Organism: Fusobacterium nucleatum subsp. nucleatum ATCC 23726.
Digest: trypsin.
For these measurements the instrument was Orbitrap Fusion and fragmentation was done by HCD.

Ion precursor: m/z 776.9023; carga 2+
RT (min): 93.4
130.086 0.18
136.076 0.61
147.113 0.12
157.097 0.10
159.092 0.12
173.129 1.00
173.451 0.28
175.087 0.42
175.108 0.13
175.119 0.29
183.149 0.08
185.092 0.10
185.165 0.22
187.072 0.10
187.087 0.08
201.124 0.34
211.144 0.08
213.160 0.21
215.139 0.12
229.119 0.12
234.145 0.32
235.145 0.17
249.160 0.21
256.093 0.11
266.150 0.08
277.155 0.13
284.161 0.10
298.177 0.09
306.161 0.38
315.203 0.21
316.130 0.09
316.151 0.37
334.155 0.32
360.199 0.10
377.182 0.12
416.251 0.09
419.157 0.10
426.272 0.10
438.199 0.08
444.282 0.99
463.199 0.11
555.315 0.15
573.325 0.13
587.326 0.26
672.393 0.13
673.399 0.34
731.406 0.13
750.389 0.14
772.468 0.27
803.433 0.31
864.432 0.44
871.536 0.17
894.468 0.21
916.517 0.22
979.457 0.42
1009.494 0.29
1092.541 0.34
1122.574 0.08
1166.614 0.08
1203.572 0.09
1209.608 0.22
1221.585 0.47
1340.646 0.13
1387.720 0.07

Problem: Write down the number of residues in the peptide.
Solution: The peptide has 14 residues.

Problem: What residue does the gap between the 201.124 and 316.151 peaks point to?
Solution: That is a gap of 115.027, so it matches aspartate (D) (residue mass 115.027).

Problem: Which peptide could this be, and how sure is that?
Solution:
- SIDASYIMVEPLSK - 0.99

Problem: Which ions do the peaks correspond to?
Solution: y1-NH3 at 130.09; Imm-Y at 136.08; y1 at 147.11; a2 at 173.13; b2 at 201.12; y2 at 234.15; int. PLS at 298.18; b3 at 316.15; y4-H2O at 426.27; y4 at 444.28; y5-H2O at 555.32; y5 at 573.33; y6 at 672.39; y7 at 803.43; y8 at 916.52; y10 at 1166.61
Apparently also in the isolation window: FWEIDNYGGIGQR (2+, m/z 777.87): y1 at 175.12; b2 at 334.16; y3 at 360.20; b3 at 463.20; y6 at 587.33; y7 at 750.39; y8 at 864.43; y9 at 979.46; y10 at 1092.54; y11 at 1221.59